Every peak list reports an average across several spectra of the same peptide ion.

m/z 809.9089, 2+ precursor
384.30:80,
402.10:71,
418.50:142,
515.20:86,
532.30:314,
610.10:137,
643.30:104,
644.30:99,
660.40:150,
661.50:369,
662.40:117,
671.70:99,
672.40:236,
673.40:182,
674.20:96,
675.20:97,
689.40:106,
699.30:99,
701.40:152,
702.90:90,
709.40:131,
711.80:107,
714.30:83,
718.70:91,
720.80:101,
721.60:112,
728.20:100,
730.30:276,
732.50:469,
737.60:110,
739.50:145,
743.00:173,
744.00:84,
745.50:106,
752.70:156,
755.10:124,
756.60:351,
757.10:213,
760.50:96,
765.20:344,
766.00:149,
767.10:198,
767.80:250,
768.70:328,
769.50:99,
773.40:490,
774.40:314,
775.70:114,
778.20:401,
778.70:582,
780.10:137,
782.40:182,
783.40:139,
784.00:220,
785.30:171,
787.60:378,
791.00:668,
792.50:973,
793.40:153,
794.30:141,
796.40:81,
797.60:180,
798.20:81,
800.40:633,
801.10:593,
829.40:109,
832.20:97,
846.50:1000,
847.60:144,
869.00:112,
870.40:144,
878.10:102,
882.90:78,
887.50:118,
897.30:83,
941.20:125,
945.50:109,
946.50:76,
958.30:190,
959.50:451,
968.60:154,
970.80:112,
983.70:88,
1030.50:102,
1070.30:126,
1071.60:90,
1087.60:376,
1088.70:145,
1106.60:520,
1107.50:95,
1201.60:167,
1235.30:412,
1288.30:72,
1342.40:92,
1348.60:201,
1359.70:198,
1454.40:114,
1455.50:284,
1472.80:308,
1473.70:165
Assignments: 532.30 -> y5 | 661.50 -> y6 | 732.50 -> y7 | 846.50 -> y8 | 959.50 -> y9 | 1106.60 -> y10 | 1348.60 -> y12 | 384.30 -> b4 | 660.40 -> b6 | 773.40 -> b7 | 887.50 -> b8 | 1087.60 -> b10 | 1201.60 -> b11 | 1359.70 -> b13 | 1472.80 -> b14 | 643.30 -> b6-NH3 | 801.10 -> precursor-H2O^2+ | 662.40 -> y6 isotope | 774.40 -> b7 isotope | 847.60 -> y8 isotope | 1088.70 -> b10 isotope | 1107.50 -> y10 isotope | 1473.70 -> b14 isotope
Possible peptides:
1. AAQLEM(ox)LNAENSALK - 0.99
Monoisotopic mass: 1617.8032 Da
Matched intensity: 33%
Protein: Spindle assembly checkpoint component mad1 (mad1, P87169)
Protein positions: 540-554
Protein's organism: Schizosaccharomyces pombe
Stretches of unproven order: A1-Q3, S12-A13

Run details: The origin of the sample is Schizosaccharomyces pombe. The method of fragmentation was CID. MS2 resolution: low (0.5 m/z tolerance).